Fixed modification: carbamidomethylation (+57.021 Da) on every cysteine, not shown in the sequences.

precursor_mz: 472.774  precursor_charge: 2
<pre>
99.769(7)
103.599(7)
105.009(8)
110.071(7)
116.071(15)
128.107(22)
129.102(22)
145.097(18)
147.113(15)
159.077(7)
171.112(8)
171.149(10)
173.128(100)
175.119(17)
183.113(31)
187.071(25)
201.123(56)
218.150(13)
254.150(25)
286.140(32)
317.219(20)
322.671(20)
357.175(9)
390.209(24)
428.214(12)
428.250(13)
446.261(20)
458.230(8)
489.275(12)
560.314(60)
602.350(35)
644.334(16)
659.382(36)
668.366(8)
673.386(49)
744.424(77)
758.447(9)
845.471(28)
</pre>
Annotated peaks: 147.113 y(1) +K | 218.150 y(2) +A | 317.219 y(3) +V | 446.261 y(4) +E | 602.350 y(6) +GV | 673.386 y(7) +A | 744.424 y(8) +A | 845.471 y(9) +T | 201.123 b(2) +VT | 129.102 y(1)-H2O | 428.250 y(4)-H2O | 183.113 b(2)-H2O | 254.150 b(3)-H2O | 173.128 a(2) | 171.112 VA internal | 286.140 GVE internal | 357.175 AGVE internal
Sequence: VTAAGVEVAK
Reliability: 99%
Other candidates: none in contention
Chemical formula: C41H73N11O14; Matched intensity: 61%; Bond coverage: 8 of 9; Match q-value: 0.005; Neutral mass: 943.533 Da; Peptide ends: one end was not made by the enzyme; Order not shown by the fragments: G5-V6

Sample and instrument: Sample details: organism: Escherichia phage; strain: phi345; material: CsCl-purified phage particles; shiga toxin gene: stx2a present. Digestion was done with trypsin. Which instrument and fragmentation? Orbitrap Fusion Lumos and HCD.